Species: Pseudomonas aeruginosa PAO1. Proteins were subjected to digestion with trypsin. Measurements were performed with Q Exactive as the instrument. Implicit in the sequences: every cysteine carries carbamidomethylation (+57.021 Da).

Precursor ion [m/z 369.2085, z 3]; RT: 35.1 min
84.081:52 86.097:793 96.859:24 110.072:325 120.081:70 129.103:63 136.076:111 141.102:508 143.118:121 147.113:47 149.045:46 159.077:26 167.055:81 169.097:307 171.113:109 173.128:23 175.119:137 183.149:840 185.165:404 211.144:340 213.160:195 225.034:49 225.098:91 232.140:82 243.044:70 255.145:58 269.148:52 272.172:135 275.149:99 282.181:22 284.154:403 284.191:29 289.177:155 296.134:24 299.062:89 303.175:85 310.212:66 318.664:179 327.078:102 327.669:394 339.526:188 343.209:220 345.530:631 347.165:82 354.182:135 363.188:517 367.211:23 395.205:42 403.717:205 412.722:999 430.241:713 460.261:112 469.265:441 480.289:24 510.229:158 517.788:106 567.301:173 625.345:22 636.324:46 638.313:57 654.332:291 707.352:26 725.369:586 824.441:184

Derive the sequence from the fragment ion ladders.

The 3+ precursor ion, m/z 369.2085, has neutral mass 1104.604 Da.

y series, C-terminal end first, starting from the mass of water plus a proton (19.018):
y1 175.119: +156.101 = R
y2 272.172: +97.053 = P
y3 343.209: +71.037 = A
y4 430.241: +87.032 = S
y5 567.301: +137.060 = H
y6 654.332: +87.031 = S
y7 725.369: +71.037 = A
y8 824.441: +99.072 = V
Mass difference, last y ion to MH+: 281.17 = an unresolved gap

b ladder, starting at 1.007 for a proton, read from the N-terminus:
b2 169.097: +168.090 = maybe A + P; order not shown
b3 282.181: +113.084 = L/I

Combined: [168.090]LVASHSAPR. These steps give only the mass of each gap. I and L are not distinguished.

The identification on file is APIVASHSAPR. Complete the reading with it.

168.090: AP, 168.090 by calculation
Calculated mass 1104.604 Da; observed 1104.604 Da.

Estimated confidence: 99%
Interpreted peaks: 412.722 y8++, 183.149 int(PI-CO), 86.097 imm. L/I, 430.241 y4, 345.530 y10+++, 725.369 y7, 363.188 y7++, 141.102 a2, 469.265 y9++, 185.165 int(IV-CO), 284.154 y5++, 327.669 y6++, 211.144 int(PI), 110.072 imm. H, 169.097 b2, 654.332 y6, 343.209 y3, 403.717 y8-H2O++, 213.160 int(IV), 824.441 y8, 318.664 y6-H2O++, 567.301 y5, 175.119 y1, 354.182 y7-H2O++, 272.172 y2, 143.118 int(VA-CO), 460.261 y9-H2O++, 171.113 int(VA), 517.788 y10++, 275.149 y5-H2O++, 225.098 int(SH), 310.212 int(PIV), 255.145 y2-NH3, 636.324 y6-H2O, 395.205 int(VASH), 159.077 int(AS), 707.352 y7-H2O, 296.134 int(ASH), 282.181 b3